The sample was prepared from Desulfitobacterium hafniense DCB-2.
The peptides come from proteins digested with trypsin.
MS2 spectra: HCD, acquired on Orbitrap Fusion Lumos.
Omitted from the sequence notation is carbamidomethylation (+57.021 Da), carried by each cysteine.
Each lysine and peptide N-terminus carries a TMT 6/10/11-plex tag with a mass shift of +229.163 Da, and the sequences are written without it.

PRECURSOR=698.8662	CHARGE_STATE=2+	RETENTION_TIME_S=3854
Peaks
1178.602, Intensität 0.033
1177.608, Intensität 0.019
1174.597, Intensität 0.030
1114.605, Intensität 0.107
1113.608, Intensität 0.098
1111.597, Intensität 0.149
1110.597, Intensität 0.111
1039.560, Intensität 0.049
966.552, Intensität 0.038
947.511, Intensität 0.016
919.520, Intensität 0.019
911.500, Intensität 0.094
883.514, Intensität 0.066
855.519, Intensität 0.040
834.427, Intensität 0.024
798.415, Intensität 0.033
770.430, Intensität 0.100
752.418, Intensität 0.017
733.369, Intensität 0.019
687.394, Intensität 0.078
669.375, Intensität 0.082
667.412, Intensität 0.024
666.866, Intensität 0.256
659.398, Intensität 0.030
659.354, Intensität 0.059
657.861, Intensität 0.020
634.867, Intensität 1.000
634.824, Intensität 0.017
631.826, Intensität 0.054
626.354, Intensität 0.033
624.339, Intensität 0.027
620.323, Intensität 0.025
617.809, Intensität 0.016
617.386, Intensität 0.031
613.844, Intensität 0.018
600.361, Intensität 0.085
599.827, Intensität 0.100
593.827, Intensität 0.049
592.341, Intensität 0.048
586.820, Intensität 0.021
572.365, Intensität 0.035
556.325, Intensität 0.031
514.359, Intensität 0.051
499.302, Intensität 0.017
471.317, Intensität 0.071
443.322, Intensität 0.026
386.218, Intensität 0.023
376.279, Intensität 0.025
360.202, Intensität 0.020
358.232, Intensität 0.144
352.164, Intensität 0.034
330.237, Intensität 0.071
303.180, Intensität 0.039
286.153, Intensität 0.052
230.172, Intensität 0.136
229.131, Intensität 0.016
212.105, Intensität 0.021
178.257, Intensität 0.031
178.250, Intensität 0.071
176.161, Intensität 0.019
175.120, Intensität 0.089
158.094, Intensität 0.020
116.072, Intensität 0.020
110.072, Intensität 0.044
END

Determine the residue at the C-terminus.
Arginine [R].

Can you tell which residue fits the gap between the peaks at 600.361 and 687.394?
The separation is 87.033, consistent with serine (S) at residue mass 87.032.

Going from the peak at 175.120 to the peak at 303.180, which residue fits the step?
gap=128.060; residue=glutamine (Q); residue mass=128.059

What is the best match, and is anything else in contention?
QLESM(ox)LM(ox)QR (prob. 0.99)

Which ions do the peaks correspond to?
175.120 -> y1, 303.180 -> y2, 358.232 -> b1, 471.317 -> b2, 600.361 -> b3, 687.394 -> b4, 834.427 -> b5, 947.511 -> b6, 158.094 -> y1-NH3, 286.153 -> y2-NH3, 386.218 -> y3-CH4SO, 499.302 -> y4-CH4SO, 733.369 -> y6-CH4SO, 770.430 -> b5-CH4SO, 883.514 -> b6-CH4SO, 330.237 -> a1, 443.322 -> a2, 572.365 -> a3, 659.398 -> a4, 919.520 -> a6, 666.866 -> prec-CH4SO(2+), 230.172 -> cleaved tag